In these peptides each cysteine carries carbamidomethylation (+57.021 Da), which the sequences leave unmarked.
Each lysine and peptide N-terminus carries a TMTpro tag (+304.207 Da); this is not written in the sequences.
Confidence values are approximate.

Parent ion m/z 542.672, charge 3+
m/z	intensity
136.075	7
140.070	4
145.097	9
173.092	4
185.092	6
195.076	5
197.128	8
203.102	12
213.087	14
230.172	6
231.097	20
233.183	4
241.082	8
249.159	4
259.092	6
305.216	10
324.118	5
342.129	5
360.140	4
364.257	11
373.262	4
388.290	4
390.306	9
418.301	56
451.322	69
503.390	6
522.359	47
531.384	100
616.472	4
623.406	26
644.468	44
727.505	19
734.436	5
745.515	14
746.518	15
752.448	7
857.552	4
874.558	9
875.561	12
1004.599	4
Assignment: LIITEETAK (confidence 99%)
Mods: only the fixed ones; Elemental formula: C61[13C]14H130N12[15N]4O22; Intensity explained: 83%; Protein: Phenylalanine--tRNA ligase beta subunit (FARSB, Q9NSD9); Residues: 108-116; Taxon: Homo sapiens; Neutral mass: 1624.994 Da; Order not fixed by the main ion series: none
Annotation:
- 451.322: y1+ +K
- 522.359: y2+ +A
- 623.406: y3+ +T
- 752.448: y4+ +E
- 418.301: b1+ +L
- 531.384: b2+ +I
- 644.468: b3+ +I
- 745.515: b4+ +T
- 874.558: b5+ +E
- 734.436: y4-H2O+
- 727.505: b4-H2O+
- 390.306: a1+
- 503.390: a2+
- 616.472: a3+
- 145.097: internal TA-CO
- 173.092: internal TA
- 203.102: internal TE-CO
- 213.087: internal TE-H2O
- 231.097: internal TE
- 241.082: internal EE-H2O
- 259.092: internal EE
- 342.129: internal TEE-H2O
- 360.140: internal TEE
- 305.216: intact tag

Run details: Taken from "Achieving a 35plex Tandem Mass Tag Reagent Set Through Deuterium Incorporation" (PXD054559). Species: Homo sapiens. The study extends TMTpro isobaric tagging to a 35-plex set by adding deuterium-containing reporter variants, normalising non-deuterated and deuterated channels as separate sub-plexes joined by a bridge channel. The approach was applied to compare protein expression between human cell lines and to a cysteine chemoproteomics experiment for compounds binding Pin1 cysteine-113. Recorded for this sample: material: cells. enzyme=trypsin. Fragmented using HCD.